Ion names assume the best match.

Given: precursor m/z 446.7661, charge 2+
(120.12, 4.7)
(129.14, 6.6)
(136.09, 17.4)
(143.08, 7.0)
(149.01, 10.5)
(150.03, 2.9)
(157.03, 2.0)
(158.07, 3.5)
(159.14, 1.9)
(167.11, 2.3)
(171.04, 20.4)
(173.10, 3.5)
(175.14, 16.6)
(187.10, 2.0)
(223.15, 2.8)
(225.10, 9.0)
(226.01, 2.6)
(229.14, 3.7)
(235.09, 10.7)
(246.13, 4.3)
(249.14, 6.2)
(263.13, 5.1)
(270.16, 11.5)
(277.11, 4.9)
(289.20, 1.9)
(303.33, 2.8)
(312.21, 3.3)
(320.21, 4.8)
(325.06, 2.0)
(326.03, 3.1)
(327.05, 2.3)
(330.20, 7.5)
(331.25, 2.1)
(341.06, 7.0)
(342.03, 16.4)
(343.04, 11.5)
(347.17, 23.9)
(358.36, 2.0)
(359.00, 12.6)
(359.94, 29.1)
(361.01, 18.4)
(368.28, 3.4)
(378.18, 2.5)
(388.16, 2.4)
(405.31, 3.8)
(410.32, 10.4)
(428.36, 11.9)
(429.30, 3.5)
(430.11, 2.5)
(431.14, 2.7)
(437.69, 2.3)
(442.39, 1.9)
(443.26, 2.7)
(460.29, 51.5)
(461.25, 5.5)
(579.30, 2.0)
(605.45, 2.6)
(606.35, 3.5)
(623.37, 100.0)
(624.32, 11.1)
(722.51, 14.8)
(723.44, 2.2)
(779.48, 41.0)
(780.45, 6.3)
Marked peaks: imm Y (136.09) | a_2 (143.08) | y_1-H2O (157.03) | y_1-NH3 (158.07) | b_2 (171.04) | y_1 (175.14) | y_2-NH3 (229.14) | y_2 (246.13) | b_3 (270.16) | y_5²⁺ (312.21) | y_3-NH3 (330.20) | y_3 (347.17) | y_4-NH3 (443.26) | y_4 (460.29) | y_4 isotope (461.25) | y_5-NH3 (606.35) | y_5 (623.37) | y_5 isotope (624.32) | y_6 (722.51) | y_6 isotope (723.44) | y_7 (779.48) | y_7 isotope (780.45)
Ranked matches:
1. LGVYITAR (confidence 99%)
Mods: none; Calculated monoisotopic mass: 891.5178 Da; Matched intensity: 60%; Bond coverage: 7 of 7; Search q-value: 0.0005; Order taken from the database: none

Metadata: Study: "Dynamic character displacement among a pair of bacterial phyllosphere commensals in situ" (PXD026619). The study covers Rhizobium sp. Leaf68 and Sphingomonas sp. Leaf257. The peptides result from digestion with trypsin. Setup: Orbitrap Fusion, HCD. Fragment tolerance: 0.5 m/z.